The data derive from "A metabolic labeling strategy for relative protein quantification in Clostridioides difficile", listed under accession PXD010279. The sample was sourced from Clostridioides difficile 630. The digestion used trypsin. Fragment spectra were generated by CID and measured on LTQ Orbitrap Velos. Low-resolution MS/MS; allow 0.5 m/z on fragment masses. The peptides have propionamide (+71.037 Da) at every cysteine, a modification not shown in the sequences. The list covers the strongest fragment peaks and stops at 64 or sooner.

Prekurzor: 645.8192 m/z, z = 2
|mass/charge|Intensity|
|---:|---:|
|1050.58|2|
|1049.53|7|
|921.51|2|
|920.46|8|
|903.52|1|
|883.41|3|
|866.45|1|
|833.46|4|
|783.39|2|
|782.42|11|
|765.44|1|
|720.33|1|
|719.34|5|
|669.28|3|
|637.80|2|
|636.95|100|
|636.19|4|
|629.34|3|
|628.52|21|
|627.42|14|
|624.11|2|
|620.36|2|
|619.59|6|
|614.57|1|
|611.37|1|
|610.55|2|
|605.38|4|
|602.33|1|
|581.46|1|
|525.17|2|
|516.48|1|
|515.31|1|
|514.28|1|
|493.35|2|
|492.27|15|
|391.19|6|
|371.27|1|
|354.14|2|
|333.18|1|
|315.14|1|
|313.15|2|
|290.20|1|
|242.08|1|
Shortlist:
1. QLESNNLTTDR	confident, 99%
PTMs: none
Monoisotopic mass: 1289.6212 Da
Precursor error: +2.1 ppm
Backbone bonds with an ion: 8 of 10
From protein: Cell wall-binding protein cwp14 (cwp14, Q183H0)
Residues: 125-135
Species: Clostridioides difficile
Residues whose order the peaks leave open: Q1-L2, D10-R11
Peak identities: 290.20 (y2), 391.19 (y3), 492.27 (y4), 605.38 (y5), 719.34 (y6), 833.46 (y7), 920.46 (y8), 1049.53 (y9), 669.28 (b6-NH3), 782.42 (b7-NH3), 883.41 (b8-NH3), 636.95 (precursor-H2O++), 493.35 (y4 isotope), 720.33 (y6 isotope), 783.39 (b7-NH3 isotope), 921.51 (y8 isotope), 1050.58 (y9 isotope)